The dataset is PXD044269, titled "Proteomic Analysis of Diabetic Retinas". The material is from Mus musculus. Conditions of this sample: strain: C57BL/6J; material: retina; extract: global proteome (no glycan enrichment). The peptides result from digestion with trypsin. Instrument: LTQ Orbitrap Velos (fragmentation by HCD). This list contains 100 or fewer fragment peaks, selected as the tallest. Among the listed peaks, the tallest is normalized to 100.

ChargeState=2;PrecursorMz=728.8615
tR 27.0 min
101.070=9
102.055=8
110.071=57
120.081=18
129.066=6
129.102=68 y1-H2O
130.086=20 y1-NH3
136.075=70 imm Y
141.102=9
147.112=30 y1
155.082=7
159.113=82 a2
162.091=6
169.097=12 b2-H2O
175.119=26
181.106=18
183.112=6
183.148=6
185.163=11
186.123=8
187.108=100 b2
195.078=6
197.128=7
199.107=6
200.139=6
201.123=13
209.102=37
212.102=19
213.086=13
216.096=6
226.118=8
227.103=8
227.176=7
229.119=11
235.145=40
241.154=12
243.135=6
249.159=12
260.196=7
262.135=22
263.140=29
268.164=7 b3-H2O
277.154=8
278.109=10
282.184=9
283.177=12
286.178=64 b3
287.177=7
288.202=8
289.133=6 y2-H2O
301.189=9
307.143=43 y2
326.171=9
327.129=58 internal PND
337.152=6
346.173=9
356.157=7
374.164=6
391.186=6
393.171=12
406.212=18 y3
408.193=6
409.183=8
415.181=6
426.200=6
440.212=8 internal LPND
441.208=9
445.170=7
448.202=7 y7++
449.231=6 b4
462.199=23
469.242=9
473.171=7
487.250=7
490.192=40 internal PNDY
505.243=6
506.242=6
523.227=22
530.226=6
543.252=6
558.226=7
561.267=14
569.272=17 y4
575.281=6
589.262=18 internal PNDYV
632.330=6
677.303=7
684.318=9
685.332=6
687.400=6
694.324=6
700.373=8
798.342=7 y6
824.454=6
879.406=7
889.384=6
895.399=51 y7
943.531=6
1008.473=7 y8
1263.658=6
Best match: SVVYLPNDYVC[Carbamidomethyl]K [very strong]
Chemical formula: C66H101N15O20S
Mass error: +1.1 ppm
Bond coverage: 9 of 11
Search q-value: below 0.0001
Protein: Cyclic nucleotide-gated channel beta-1 (Cngb1, E1AZ71)
Position in protein: 1056-1067
Species: Mus musculus